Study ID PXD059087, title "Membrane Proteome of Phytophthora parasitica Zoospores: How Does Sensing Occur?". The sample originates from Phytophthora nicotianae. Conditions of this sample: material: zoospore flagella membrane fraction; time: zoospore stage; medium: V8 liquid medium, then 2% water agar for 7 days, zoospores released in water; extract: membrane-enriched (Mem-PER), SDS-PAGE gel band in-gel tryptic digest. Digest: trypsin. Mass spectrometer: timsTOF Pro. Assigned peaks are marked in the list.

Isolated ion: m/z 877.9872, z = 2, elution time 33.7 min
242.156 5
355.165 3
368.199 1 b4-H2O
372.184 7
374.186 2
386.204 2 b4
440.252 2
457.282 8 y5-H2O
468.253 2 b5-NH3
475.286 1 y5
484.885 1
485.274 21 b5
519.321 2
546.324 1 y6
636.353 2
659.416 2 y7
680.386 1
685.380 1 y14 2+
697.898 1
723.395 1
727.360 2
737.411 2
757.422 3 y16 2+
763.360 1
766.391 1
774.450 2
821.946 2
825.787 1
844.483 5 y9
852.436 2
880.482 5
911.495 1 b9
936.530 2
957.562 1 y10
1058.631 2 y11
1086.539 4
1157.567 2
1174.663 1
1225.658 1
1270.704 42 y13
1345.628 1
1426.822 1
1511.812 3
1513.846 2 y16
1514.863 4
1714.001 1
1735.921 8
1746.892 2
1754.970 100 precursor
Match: LQSGVPDTIANLASAGIK 99%
Theoretical neutral mass: 1753.9574 Da
Precursor error: +1.4 ppm
Intensity explained: 72%
Bond coverage: 9 of 17